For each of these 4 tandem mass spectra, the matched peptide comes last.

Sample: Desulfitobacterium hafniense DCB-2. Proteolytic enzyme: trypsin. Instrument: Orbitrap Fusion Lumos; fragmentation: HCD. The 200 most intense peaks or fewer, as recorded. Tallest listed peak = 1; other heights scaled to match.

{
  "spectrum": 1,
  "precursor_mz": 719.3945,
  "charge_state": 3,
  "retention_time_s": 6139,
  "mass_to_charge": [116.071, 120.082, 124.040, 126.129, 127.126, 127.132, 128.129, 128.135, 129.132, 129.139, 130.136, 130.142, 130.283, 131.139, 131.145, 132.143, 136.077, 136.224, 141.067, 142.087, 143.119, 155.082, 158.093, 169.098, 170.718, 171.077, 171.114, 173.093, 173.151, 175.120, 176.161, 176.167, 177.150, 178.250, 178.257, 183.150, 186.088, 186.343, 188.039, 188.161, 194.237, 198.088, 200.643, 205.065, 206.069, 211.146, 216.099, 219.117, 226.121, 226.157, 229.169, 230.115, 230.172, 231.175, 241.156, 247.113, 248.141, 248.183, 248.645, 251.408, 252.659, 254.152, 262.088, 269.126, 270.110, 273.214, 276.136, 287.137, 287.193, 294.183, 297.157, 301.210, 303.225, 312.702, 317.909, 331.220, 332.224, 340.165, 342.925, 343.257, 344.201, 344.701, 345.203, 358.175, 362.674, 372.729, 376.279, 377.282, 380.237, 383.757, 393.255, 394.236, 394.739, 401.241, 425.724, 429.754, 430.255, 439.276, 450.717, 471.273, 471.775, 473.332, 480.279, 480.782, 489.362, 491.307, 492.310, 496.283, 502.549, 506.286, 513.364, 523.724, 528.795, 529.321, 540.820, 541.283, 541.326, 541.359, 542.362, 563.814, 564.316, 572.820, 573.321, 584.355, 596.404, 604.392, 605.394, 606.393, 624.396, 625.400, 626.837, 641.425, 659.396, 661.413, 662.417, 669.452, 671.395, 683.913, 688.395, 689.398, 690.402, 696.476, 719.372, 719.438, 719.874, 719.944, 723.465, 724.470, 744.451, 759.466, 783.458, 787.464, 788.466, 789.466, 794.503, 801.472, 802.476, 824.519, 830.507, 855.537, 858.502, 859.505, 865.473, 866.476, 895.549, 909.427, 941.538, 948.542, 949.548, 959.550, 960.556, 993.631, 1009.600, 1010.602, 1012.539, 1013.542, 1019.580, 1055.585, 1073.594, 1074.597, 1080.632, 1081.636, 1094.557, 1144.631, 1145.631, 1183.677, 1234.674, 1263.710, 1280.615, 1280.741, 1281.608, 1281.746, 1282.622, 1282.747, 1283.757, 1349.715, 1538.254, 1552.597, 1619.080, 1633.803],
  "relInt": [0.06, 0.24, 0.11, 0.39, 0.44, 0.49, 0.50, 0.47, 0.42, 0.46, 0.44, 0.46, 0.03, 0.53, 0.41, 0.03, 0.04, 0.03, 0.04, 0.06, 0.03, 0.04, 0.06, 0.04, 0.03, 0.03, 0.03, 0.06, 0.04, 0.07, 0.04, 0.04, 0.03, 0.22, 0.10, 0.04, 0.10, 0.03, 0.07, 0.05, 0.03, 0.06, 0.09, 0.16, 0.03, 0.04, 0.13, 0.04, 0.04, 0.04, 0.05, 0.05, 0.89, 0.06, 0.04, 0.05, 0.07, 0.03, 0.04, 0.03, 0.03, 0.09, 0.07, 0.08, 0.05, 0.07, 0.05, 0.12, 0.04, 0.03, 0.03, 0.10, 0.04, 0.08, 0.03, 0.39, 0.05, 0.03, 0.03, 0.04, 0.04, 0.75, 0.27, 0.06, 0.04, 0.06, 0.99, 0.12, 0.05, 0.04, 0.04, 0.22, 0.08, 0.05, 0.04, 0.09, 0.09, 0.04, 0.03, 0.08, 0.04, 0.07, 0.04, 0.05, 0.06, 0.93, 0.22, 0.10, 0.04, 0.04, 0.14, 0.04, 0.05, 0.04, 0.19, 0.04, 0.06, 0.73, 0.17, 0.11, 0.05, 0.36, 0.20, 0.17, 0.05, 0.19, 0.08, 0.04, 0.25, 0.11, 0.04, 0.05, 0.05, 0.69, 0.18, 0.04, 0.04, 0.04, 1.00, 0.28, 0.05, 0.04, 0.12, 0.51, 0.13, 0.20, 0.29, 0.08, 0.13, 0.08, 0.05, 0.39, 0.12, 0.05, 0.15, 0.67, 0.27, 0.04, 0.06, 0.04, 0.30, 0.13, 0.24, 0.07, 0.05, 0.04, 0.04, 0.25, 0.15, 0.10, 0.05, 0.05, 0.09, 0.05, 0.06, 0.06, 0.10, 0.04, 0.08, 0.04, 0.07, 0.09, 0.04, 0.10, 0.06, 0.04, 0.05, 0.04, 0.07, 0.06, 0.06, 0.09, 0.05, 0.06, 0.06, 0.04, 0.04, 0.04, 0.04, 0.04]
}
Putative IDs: {"(tmt)-TPLM(ox)VATNAFGM(ox)GIDK(tmt)": 0.99}
Chemical formula: C89[13C]8H160N20[15N]2O28S2
Neutral mass: 2155.162 Da
Interpreted peaks:
immonium F: 120.082
reporter: 126.129
reporter: 127.126
reporter: 127.132
reporter: 128.129
reporter: 128.135
reporter: 129.132
reporter: 129.139
reporter: 130.136
reporter: 130.142
reporter: 131.139
reporter: 131.145
reporter M+1: 132.143
internal VA-CO: 143.119
internal AT-H2O: 155.082
internal NA-CO: 158.093
internal VA: 171.114
internal AT: 173.093
internal PL-CO: 183.150
internal NA: 186.088
internal TN-H2O: 198.088
internal GM(ox): 205.065
internal GM(ox) M+1: 206.069
internal PL: 211.146
internal TN: 216.099
internal M(ox)V-CO: 219.117
tag ion: 230.172
tag ion M+1: 231.175
internal M(ox)V: 247.113
internal GM(ox)G: 262.088
internal ATN-H2O: 269.126
internal AFG: 276.136
internal ATN: 287.137
y(3)-NH3++: 294.183
a(1)+: 303.225
b(1)+: 331.220
b(1)+ M+1: 332.224
internal ATNA: 358.175
y(1)+: 376.279
y(1)+ M+1: 377.282
y(2)+: 491.307
y(2)+ M+1: 492.310
a(3)+: 513.364
b(3)+: 541.359
b(3)+ M+1: 542.362
y(3)+: 604.392
y(3)+ M+1: 605.394
y(3)+ M+2: 606.393
b(4)-CH4SO+: 624.396
b(4)-CH4SO+ M+1: 625.400
y(4)+: 661.413
y(4)+ M+1: 662.417
b(4)+: 688.395
b(4)+ M+1: 689.398
b(4)+ M+2: 690.402
b(5)-CH4SO+: 723.465
b(5)-CH4SO+ M+1: 724.470
y(5)-CH4SO+: 744.451
a(5)+: 759.466
b(5)+: 787.464
b(5)+ M+1: 788.466
b(5)+ M+2: 789.466
b(6)-CH4SO+: 794.503
y(6)-CH4SO+: 801.472
y(6)-CH4SO+ M+1: 802.476
a(6)+: 830.507
b(6)+: 858.502
b(6)+ M+1: 859.505
y(6)+: 865.473
y(6)+ M+1: 866.476
b(7)-CH4SO+: 895.549
b(7)-H2O+: 941.538
y(7)-CH4SO+: 948.542
y(7)-CH4SO+ M+1: 949.548
b(7)+: 959.550
b(7)+ M+1: 960.556
b(8)-CH4SO+: 1009.600
b(8)-CH4SO+ M+1: 1010.602
y(7)+: 1012.539
y(7)+ M+1: 1013.542
y(8)-CH4SO+: 1019.580
b(8)-H2O+: 1055.585
b(8)+: 1073.594
b(8)+ M+1: 1074.597
b(9)-CH4SO+: 1080.632
b(9)-CH4SO+ M+1: 1081.636
b(9)+: 1144.631
b(9)+ M+1: 1145.631
y(10)-CH4SO+: 1234.674

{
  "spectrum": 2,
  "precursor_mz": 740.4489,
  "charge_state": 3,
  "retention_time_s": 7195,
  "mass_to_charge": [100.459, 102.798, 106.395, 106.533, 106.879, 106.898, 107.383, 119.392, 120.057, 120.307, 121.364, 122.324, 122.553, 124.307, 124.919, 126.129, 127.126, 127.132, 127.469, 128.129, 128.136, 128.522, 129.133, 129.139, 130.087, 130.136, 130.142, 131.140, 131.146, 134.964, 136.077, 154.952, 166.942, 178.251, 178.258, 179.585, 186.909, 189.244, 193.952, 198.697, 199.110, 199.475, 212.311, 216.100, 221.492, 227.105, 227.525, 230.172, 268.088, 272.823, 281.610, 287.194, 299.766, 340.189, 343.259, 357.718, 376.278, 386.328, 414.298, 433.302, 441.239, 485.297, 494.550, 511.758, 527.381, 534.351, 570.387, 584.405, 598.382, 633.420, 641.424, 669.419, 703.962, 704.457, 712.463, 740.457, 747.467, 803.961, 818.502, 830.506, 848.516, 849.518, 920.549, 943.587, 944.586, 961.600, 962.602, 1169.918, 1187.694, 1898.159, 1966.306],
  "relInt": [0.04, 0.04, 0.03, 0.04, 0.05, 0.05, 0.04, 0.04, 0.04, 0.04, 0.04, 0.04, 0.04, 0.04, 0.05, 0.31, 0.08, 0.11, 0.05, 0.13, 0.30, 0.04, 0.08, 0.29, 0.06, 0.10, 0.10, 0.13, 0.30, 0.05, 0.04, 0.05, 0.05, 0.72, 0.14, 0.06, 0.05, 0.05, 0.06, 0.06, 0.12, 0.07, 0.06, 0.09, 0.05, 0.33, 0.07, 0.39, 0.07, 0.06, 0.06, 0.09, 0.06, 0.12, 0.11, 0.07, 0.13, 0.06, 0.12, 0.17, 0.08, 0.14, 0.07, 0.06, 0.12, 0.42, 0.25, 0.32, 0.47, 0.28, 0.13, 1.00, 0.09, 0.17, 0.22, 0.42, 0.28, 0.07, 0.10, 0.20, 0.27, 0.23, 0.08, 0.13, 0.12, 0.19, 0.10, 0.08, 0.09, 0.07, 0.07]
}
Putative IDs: {"(tmt)-IALGYTLPELTNAVTGK(tmt)": 0.99}
Chemical formula: C96[13C]8H173N21[15N]2O29
Neutral mass: 2218.325 Da
Interpreted peaks:
reporter: 126.129
reporter: 127.126
reporter: 127.132
reporter: 128.129
reporter: 128.136
reporter: 129.133
reporter: 129.139
reporter: 130.136
reporter: 130.142
reporter: 131.140
reporter: 131.146
immonium Y: 136.077
tag ion: 230.172
internal LPE: 340.189
b(1)+: 343.259
y(1)+: 376.278
b(2)+: 414.298
y(2)+: 433.302
internal TLPE: 441.239
b(3)+: 527.381
y(3)+: 534.351
b(4)+: 584.405
y(4)+: 633.420
y(5)+: 704.457
b(5)+: 747.467
y(6)+: 818.502
b(6)-H2O+: 830.506
b(6)+: 848.516
b(6)+ M+1: 849.518
b(7)-H2O+: 943.587
b(7)-H2O+ M+1: 944.586
b(7)+: 961.600
b(7)+ M+1: 962.602
b(9)+: 1187.694

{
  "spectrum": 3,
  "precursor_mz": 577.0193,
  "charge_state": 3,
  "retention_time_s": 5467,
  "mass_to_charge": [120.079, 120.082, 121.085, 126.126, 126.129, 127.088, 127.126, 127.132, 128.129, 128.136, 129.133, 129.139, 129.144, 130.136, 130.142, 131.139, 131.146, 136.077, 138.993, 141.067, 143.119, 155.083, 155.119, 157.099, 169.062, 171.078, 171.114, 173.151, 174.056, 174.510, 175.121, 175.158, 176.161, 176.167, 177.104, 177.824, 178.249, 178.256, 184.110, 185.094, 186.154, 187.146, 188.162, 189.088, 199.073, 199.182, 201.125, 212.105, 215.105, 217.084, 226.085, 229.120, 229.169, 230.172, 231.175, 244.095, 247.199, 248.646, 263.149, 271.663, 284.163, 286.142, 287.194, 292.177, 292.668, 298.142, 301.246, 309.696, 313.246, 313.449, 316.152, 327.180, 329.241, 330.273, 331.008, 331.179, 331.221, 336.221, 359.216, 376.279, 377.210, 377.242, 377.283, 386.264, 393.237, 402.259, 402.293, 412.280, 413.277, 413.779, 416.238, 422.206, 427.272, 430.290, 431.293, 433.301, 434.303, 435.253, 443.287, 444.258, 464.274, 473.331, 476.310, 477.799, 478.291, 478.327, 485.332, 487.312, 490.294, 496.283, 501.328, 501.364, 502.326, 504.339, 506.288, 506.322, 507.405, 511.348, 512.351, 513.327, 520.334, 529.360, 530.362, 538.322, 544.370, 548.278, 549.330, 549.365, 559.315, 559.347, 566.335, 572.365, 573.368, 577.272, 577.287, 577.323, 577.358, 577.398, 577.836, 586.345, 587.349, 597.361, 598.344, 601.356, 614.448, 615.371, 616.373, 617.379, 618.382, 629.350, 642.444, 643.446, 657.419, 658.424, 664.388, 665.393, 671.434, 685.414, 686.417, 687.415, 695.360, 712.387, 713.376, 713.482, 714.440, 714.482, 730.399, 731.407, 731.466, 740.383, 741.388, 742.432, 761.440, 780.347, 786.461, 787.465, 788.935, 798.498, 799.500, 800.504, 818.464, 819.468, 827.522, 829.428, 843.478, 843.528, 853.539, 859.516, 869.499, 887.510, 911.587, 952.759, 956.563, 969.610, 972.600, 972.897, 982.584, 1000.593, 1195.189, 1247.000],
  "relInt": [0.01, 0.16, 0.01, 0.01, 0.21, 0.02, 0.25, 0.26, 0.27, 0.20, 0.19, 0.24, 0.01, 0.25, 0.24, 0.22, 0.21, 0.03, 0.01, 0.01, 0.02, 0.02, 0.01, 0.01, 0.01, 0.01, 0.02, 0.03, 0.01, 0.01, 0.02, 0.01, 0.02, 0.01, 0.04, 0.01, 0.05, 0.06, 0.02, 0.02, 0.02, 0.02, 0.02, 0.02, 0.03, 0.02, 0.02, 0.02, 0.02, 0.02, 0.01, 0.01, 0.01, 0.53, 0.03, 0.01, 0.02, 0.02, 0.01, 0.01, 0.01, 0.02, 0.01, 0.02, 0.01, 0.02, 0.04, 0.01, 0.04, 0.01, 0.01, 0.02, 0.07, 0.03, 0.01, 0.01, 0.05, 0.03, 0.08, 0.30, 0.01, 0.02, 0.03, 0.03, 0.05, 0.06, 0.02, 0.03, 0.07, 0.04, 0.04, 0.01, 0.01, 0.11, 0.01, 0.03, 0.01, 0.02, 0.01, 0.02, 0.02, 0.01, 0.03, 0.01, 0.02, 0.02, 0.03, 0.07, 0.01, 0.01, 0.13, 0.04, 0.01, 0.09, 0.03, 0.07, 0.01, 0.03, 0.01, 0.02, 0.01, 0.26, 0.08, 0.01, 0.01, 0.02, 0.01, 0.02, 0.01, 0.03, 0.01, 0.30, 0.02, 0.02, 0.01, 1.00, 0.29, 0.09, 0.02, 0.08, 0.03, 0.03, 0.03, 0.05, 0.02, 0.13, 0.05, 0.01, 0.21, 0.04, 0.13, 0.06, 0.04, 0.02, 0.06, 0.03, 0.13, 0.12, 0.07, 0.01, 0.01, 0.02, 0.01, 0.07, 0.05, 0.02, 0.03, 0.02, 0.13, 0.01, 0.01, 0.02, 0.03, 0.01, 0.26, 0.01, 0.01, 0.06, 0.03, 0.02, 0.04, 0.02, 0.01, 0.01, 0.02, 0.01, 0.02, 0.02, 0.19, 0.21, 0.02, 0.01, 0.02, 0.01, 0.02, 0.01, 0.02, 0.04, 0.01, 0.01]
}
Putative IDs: {"(tmt)-GEIGVILGPSGSGK(tmt)": 0.98}
Chemical formula: C71[13C]8H135N17[15N]2O23
Neutral mass: 1728.036 Da
Interpreted peaks:
reporter: 126.126
reporter: 126.129
reporter: 127.126
reporter: 127.132
reporter: 128.129
reporter: 128.136
reporter: 129.133
reporter: 129.139
reporter: 129.144
reporter: 130.136
reporter: 130.142
reporter: 131.139
reporter: 131.146
tag ion: 230.172
tag ion M+1: 231.175
b(1)+: 287.194
y(1)+: 376.279
y(1)+ M+1: 377.283
b(2)+: 416.238
y(2)+: 433.301
y(2)+ M+1: 434.303
a(3)+: 501.328
y(3)-H2O+: 502.326
y(3)+: 520.334
y(4)-H2O+: 559.347
b(4)+: 586.345
b(4)+ M+1: 587.349
a(5)+: 657.419
a(5)+ M+1: 658.424
y(5)+: 664.388
y(5)+ M+1: 665.393
b(5)+: 685.414
b(5)+ M+1: 686.417
b(5)+ M+2: 687.415
y(6)+: 761.440
b(6)+: 798.498
b(6)+ M+1: 799.500
b(6)+ M+2: 800.504
y(7)+: 818.464
y(7)+ M+1: 819.468
b(7)+: 911.587
Looks chimeric with: (tmt)-TAVAVDTIINQK(tmt) (3+), giving b(2)+ 402.259, y(2)+ 504.339, b(4)+ 572.365, y(3)+ 618.382, b(5)+ 671.434, y(4)+ 731.466, b(6)+ 786.461, b(7)+ 887.510, b(8)+ 1000.593

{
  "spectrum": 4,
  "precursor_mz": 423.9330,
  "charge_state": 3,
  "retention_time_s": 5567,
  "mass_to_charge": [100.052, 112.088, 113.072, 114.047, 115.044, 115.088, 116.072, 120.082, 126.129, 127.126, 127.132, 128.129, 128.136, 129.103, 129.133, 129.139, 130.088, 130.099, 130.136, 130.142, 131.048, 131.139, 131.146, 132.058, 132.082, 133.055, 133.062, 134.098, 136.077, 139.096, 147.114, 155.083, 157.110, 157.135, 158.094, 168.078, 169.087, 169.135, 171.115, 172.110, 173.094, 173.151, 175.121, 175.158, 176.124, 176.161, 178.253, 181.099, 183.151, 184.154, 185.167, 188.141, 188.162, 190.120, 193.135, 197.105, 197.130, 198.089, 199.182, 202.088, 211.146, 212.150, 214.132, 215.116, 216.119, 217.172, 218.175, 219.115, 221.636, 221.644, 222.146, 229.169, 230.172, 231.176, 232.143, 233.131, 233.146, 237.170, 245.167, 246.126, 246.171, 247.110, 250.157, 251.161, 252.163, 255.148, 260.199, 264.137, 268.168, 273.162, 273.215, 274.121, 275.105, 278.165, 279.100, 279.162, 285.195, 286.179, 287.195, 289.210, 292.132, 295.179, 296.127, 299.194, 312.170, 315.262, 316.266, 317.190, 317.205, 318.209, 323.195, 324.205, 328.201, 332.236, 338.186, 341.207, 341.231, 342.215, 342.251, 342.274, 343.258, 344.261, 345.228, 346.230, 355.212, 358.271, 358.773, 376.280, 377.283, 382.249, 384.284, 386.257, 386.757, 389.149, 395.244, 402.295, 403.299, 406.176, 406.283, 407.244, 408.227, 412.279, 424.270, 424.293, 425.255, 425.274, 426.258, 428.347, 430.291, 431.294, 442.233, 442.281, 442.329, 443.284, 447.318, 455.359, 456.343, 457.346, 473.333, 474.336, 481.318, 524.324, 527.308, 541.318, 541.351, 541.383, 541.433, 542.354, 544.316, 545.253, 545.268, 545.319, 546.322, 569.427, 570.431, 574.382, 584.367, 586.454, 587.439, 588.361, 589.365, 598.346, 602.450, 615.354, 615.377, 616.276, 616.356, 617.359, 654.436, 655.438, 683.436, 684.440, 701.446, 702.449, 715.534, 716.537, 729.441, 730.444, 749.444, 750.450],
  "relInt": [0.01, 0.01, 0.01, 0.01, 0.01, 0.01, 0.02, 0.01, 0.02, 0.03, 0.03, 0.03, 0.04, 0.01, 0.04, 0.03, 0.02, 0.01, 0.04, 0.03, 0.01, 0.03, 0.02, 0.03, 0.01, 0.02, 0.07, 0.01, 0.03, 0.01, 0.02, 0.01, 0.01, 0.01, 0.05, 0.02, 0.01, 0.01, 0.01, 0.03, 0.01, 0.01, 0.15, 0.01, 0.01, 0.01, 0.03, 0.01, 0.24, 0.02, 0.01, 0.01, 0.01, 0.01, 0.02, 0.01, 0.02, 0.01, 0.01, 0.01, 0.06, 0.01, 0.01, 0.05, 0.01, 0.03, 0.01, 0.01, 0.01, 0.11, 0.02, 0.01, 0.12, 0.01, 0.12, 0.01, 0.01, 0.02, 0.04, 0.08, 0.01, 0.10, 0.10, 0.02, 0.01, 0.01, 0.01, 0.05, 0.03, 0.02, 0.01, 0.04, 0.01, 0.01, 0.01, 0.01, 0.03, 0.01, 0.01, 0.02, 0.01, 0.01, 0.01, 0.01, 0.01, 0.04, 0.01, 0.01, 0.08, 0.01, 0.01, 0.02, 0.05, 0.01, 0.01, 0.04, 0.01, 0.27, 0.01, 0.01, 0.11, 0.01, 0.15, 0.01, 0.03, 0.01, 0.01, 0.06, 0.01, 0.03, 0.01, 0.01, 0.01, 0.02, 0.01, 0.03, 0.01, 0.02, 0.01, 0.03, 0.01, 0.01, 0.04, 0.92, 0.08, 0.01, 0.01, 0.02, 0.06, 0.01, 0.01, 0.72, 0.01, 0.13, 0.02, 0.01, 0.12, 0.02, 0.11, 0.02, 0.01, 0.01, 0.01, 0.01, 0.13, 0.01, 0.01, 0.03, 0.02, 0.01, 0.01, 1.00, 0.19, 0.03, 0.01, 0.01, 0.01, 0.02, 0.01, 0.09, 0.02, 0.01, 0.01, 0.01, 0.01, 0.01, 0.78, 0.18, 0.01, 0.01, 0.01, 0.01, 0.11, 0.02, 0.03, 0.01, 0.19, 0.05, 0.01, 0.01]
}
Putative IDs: {"(tmt)-SIDAIVPIGR": 0.99}
Chemical formula: C54[13C]4H101N14[15N]O16
Neutral mass: 1268.777 Da
Interpreted peaks:
immonium R-NH3: 112.088
reporter: 126.129
reporter: 127.126
reporter: 127.132
reporter: 128.129
reporter: 128.136
reporter: 129.133
reporter: 129.139
reporter: 130.136
reporter: 130.142
reporter: 131.139
reporter: 131.146
y(1)-H2O+: 157.110
y(1)-NH3+: 158.094
internal VP-CO: 169.135
internal IG: 171.115
y(1)+: 175.121
y(1)+ M+1: 176.124
internal PI-CO: 183.151
internal PI-CO M+1: 184.154
internal VP: 197.130
internal PI: 211.146
internal PI M+1: 212.150
y(2)-H2O+: 214.132
y(2)-NH3+: 215.116
y(2)-NH3+ M+1: 216.119
y(4)++: 221.644
y(4)++ M+1: 222.146
tag ion: 230.172
tag ion M+1: 231.176
y(2)+: 232.143
y(2)+ M+1: 233.146
internal PIG: 268.168
a(1)+: 289.210
b(1)+: 317.205
b(1)+ M+1: 318.209
y(3)-NH3+: 328.201
y(3)+: 345.228
y(3)+ M+1: 346.230
a(2)+: 402.295
a(2)+ M+1: 403.299
b(2)-H2O+: 412.279
y(4)-H2O+: 424.270
y(4)-H2O+ M+1: 425.274
b(2)+: 430.291
b(2)+ M+1: 431.294
y(4)+: 442.281
y(4)+ M+1: 443.284
y(5)-NH3+: 524.324
b(3)-H2O+: 527.308
y(5)+: 541.351
y(5)+ M+1: 542.354
b(3)+: 545.319
b(3)+ M+1: 546.322
a(4)+: 588.361
a(4)+ M+1: 589.365
b(4)-H2O+: 598.346
b(4)+: 616.356
b(4)+ M+1: 617.359
y(6)+: 654.436
y(6)+ M+1: 655.438
a(5)+: 701.446
a(5)+ M+1: 702.449
b(5)+: 729.441
b(5)+ M+1: 730.444